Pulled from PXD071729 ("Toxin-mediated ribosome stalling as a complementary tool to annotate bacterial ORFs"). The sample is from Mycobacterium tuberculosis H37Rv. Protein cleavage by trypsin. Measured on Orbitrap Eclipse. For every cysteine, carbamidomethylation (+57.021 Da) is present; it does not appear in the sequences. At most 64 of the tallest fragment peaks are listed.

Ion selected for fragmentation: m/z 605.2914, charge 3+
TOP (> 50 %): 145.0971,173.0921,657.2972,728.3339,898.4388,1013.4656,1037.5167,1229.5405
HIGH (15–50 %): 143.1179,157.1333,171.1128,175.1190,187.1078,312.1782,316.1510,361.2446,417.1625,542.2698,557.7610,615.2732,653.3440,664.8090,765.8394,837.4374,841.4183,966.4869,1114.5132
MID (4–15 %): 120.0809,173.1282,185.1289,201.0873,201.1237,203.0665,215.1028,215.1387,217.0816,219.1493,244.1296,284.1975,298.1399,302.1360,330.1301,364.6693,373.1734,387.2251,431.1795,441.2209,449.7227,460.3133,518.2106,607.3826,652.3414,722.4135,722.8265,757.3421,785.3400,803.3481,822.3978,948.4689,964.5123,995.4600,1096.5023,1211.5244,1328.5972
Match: VAISDVDTDGLADTEHR
Est. probability: 0.99
PTMs: none
Formula: C74H120N22O31
From protein: Putative oxidoreductase SadH (Rv1245c, O50460)
Location: 33-49
Species: Mycobacterium tuberculosis
Measured neutral mass: 1812.852 Da
Residues whose order the peaks leave open: V1-A2, S4-D5
Peak annotations:
y1 +R	175.1190
y2 +H	312.1782
y3 +E	441.2209
y4 +T	542.2698
y5 +D	657.2972
y6 +A	728.3339
y6^2+	364.6693
y7 +L	841.4183
y8 +G	898.4388
y8^2+	449.7227
y9 +D	1013.4656
y10 +T	1114.5132
y10^2+	557.7610
y11 +D	1229.5405
y11^2+	615.2732
y12 +V	1328.5972
y12^2+	664.8090
y14^2+ +SD	765.8394
b2 +VA	171.1128
b3 +I	284.1975
y9-H2O	995.4600
y10-H2O	1096.5023
y11-H2O	1211.5244
a2	143.1179
int AI-CO	157.1333
int IS-CO	173.1282
int AI	185.1289
int DV-CO	187.1078
int IS	201.1237
int SD	203.0665
int DV	215.1028
int DT	217.0816
int ISD-H2O	298.1399
int SDV	302.1360
int ISD	316.1510
int DVD	330.1301
int SDVD	417.1625
int DVDT	431.1795